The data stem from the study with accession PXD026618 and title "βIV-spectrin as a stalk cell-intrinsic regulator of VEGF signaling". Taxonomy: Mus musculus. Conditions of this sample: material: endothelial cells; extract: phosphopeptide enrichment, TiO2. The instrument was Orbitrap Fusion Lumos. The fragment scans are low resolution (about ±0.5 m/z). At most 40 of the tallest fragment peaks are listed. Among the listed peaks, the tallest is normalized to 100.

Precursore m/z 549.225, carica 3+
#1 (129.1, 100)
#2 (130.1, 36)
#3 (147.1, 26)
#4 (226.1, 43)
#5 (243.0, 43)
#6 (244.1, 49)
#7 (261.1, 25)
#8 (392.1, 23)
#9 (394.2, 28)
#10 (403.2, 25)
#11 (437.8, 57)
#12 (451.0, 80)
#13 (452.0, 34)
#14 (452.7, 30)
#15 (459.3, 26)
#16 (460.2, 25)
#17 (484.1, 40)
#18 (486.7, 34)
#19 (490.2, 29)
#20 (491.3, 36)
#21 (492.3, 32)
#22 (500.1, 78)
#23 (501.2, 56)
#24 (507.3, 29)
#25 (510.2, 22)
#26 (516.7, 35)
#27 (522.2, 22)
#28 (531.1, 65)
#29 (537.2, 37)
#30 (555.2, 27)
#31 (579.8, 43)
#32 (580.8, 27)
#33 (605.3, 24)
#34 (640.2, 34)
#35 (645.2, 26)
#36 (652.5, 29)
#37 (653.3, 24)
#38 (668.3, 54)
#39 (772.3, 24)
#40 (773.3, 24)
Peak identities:
y(1)	147.1
y(2)	261.1
y(10)^2	605.3
y(6)-H3PO4	645.2
b(5)-H3PO4	555.2
b(7)-H3PO4^2	403.2
b(8)-H3PO4^2	486.7
b(9)-H3PO4^2	522.2
b(10)-H3PO4^2	579.8
a(1) or y(1)-H2O	129.1
parent-H3PO4^3	516.7
Leading candidate: RLS[+79.9663]ESLHS[+79.9663]ADENK
Probability correct: 0.95
Molecular formula: C60H102N20O30P2; Theoretical neutral mass: 1644.6546 Da; Observed mass: 1644.653 Da; Order not shown by the fragments: R1-S3, E4-E11